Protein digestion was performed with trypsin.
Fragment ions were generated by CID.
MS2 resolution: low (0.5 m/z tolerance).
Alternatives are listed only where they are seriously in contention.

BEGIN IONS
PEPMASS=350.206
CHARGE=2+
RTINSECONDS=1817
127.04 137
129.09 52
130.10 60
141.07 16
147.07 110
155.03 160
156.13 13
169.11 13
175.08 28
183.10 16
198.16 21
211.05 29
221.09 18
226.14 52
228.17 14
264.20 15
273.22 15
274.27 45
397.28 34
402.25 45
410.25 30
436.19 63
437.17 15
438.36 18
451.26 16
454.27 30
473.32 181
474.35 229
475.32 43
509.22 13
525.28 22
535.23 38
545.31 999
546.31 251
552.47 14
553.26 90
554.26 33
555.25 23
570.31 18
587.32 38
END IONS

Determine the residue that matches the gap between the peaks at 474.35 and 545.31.
The difference is 70.96, which corresponds to alanine (A), residue mass 71.04.

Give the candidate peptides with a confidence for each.
GPAEVVK, 98%

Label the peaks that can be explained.
147.07 [y1]; 474.35 [y4]; 545.31 [y5]; 155.03 [b2]; 226.14 [b3]; 454.27 [b5]; 553.26 [b6]; 129.09 [y1-H2O]; 130.10 [y1-NH3]; 436.19 [b5-H2O]; 535.23 [b6-H2O]; 127.04 [a2]; 198.16 [a3]; 525.28 [a6]; 437.17 [b5-H2O 13C]; 475.32 [y4 13C]; 546.31 [y5 13C]; 554.26 [b6 13C]

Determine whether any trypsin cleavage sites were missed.
None.

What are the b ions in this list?
b2, b3, b5 and b6.

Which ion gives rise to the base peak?
m/z 545.31 is assigned as y5, that is, the last 5 residues (AEVVK), charge 1+.

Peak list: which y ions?
y1, y4 and y5.